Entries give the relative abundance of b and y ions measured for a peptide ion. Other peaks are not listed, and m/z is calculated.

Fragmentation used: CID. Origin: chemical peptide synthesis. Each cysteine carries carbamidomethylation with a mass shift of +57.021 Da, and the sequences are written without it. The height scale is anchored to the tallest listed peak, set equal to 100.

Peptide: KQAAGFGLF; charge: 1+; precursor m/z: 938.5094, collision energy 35
  328.20/2 b3
  399.24/6 b4
  456.26/4 b5
  483.26/2 y4
  540.28/2 y5
  603.32/27 b6
  611.32/5 y6
  660.35/13 b7
  682.36/13 y7
  773.43/100 b8
  810.41/12 y8

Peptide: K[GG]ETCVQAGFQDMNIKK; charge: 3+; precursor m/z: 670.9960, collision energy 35
  275.21/8 y2
  317.14/10 b4(2+)
  366.67/4 b5(2+)
  372.19/13 b2
  374.70/7 y6(2+)
  388.29/12 y3
  430.70/8 b6(2+)
  438.73/10 y7(2+)
  466.22/6 b7(2+)
  473.24/6 b3
  494.73/8 b8(2+)
  502.33/8 y4
  512.27/18 y8(2+)
  540.78/20 y9(2+)
  568.26/14 b9(2+)
  576.30/23 y10(2+)
  632.29/29 b10(2+)
  633.27/100 b4
  640.33/18 y11(2+)
  689.81/6 b11(2+)
  689.86/9 y12(2+)
  732.33/32 b5
  748.40/26 y6
  755.33/6 b12(2+)
  769.88/14 y13(2+)
  812.35/7 b13(2+)
  820.40/49 y14(2+)
  860.39/18 b6
  868.89/18 b14(2+)
  876.46/37 y7
  884.92/18 y15(2+)
  931.43/11 b7
  932.94/12 b15(2+)
  988.45/12 b8
  1023.53/6 y8
  1080.55/20 y9
  1135.52/7 b9
  1151.59/16 y10
  1279.65/2 y11

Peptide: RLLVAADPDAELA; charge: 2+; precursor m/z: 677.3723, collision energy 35
  203.14/2 y2
  383.28/3 b3
  476.27/2 b9(2+)
  482.34/7 b4
  511.79/6 b10(2+)
  518.25/2 y5
  553.38/6 b5
  576.31/72 b11(2+)
  615.30/18 y6
  624.42/24 b6
  632.85/100 b12(2+)
  730.33/6 y7
  739.45/17 b7
  801.36/2 y8
  872.40/6 y9
  951.53/3 b9
  971.47/2 y10
  1022.56/7 b10
  1151.61/28 b11

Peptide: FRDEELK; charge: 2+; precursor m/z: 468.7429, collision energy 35
  147.11/9 y1
  260.20/54 y2
  304.18/4 b2
  389.24/4 y3
  395.21/1 y6(2+)
  419.20/18 b3
  518.28/11 y4
  548.25/13 b4
  633.31/6 y5
  677.29/100 b5
  790.37/45 b6

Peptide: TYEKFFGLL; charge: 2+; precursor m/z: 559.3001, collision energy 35
  245.19/3 y2
  265.12/30 b2
  302.21/5 y3
  394.16/8 b3
  437.21/2 b7(2+)
  449.28/5 y4
  493.75/39 b8(2+)
  508.78/3 y8(2+)
  522.26/5 b4
  596.34/4 y5
  669.32/6 b5
  724.44/19 y6
  816.39/16 b6
  853.48/100 y7
  873.41/10 b7
  986.50/33 b8
  1016.55/1 y8

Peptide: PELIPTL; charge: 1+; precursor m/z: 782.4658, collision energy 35
  227.10/11 b2
  330.20/34 y3
  340.19/60 b3
  443.29/5 y4
  453.27/100 b4
  550.32/5 b5
  651.37/10 b6

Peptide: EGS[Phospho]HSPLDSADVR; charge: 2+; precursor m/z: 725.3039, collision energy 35
  274.19/100 y2
  389.21/3 y3
  460.25/3 y4
  480.24/4 y9(2+)
  491.13/2 b4
  547.28/60 y5
  548.77/10 y10(2+)
  578.16/3 b5
  632.27/43 y11(2+)
  660.78/7 y12(2+)
  662.31/11 y6
  775.39/3 y7
  872.45/45 y8
  903.32/12 b8
  959.48/13 y9
  1061.39/8 b10
  1176.42/16 b11
  1275.49/2 b12

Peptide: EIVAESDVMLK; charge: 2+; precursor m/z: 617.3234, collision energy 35
  243.13/21 b2
  260.20/16 y2
  303.17/1 y5(2+)
  342.20/9 b3
  346.69/1 y6(2+)
  391.24/18 y3
  411.21/3 y7(2+)
  413.24/18 b4
  446.73/3 y8(2+)
  490.31/10 y4
  496.26/48 y9(2+)
  542.28/15 b5
  552.80/10 y10(2+)
  605.33/40 y5
  629.31/4 b6
  692.36/100 y6
  744.34/7 b7
  821.41/66 y7
  843.41/6 b8
  892.44/78 y8
  974.45/17 b9
  991.51/44 y9
  1087.53/17 b10
  1104.60/2 y10

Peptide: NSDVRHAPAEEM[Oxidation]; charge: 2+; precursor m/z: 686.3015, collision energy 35
  295.10/4 y2
  317.11/2 b3
  355.17/1 b6(2+)
  390.69/1 b7(2+)
  424.14/1 y3
  474.74/4 b9(2+)
  528.25/27 y9(2+)
  539.26/21 b10(2+)
  572.28/11 b5
  585.76/9 y10(2+)
  592.23/83 y5
  603.78/71 b11(2+)
  629.28/9 y11(2+)
  663.27/16 y6
  709.34/16 b6
  780.37/100 b7
  800.32/6 y7
  877.43/3 b8
  948.46/12 b9
  956.43/6 y8
  1055.49/3 y9
  1077.51/16 b10
  1170.52/2 y10
  1206.55/5 b11

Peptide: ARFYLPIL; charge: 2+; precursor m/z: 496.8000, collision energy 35
  228.15/4 b2
  245.19/9 y2
  269.64/1 b4(2+)
  342.24/65 y3
  374.71/89 b6(2+)
  375.21/31 b3
  431.25/100 b7(2+)
  455.32/5 y4
  461.28/2 y7(2+)
  538.28/4 b4
  651.36/74 b5
  748.41/1 b6
  765.45/2 y6
  861.50/57 b7

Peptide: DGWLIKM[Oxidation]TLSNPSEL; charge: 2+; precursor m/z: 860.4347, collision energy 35
  348.18/2 y3
  359.14/11 b3
  445.23/68 y4
  472.22/15 b4
  481.24/1 b8(2+)
  537.79/2 b9(2+)
  559.27/21 y5
  568.29/3 y10(2+)
  581.30/2 b10(2+)
  585.30/21 b5
  624.83/2 y11(2+)
  638.32/7 b11(2+)
  646.30/25 y6
  681.37/6 y12(2+)
  686.85/9 b12(2+)
  713.40/7 b6
  730.37/17 b13(2+)
  759.39/17 y7
  774.41/6 y13(2+)
  794.89/66 b14(2+)
  802.92/25 y14(2+)
  961.48/19 b8
  1007.47/10 y9
  1074.57/62 b9
  1135.57/27 y10
  1161.60/36 b10
  1248.65/9 y11
  1275.64/100 b11
  1361.73/4 y12
  1459.72/4 b13

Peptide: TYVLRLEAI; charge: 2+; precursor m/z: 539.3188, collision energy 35
  203.14/25 y2
  265.12/44 b2
  332.18/4 y3
  364.19/22 b3
  373.73/1 b6(2+)
  407.26/6 y7(2+)
  438.25/8 b7(2+)
  445.27/10 y4
  473.77/61 b8(2+)
  477.27/9 b4
  488.79/3 y8(2+)
  601.37/19 y5
  633.37/16 b5
  714.45/45 y6
  746.46/11 b6
  813.52/100 y7
  875.50/68 b7
  946.54/41 b8